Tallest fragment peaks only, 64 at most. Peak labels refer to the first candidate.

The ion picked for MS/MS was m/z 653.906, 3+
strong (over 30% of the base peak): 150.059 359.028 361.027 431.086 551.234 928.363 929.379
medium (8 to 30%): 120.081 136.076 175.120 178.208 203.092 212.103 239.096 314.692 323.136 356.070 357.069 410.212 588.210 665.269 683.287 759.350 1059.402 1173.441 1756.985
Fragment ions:
150.059 → y(1) +M
683.287 → b(7)
928.363 → b(10) +MGG
1059.402 → b(11) +M
1173.441 → b(13) +GG
323.136 → b(3)-H2O
551.234 → b(5)-H2O
665.269 → b(7)-H2O
212.103 → int. PN
Peptide call: EPNPMGGMGGMGGMGGM(+15.99)GGMM
Match confidence: weak
Other possibilities: EPNPMGGMGGMGGM(+15.99)GGMGGMM - very weak; EPNPMGGMGGMGGMGGMGGM(+15.99)M - very weak
Protein's organism: Trichoplusia ni; Precursor neutral mass: 1958.696 Da

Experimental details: Species listed for the study: Spodoptera frugiperda and Trichoplusia ni. Experimental condition: strain: High Five; material: cells; extract: tryptic peptides, high pH reversed-phase prefractionated; method: MaxQuant Andromeda peak list, HCD FTMS. Protease used: trypsin. Charge deconvolution was applied to those fragments whose charge was readable.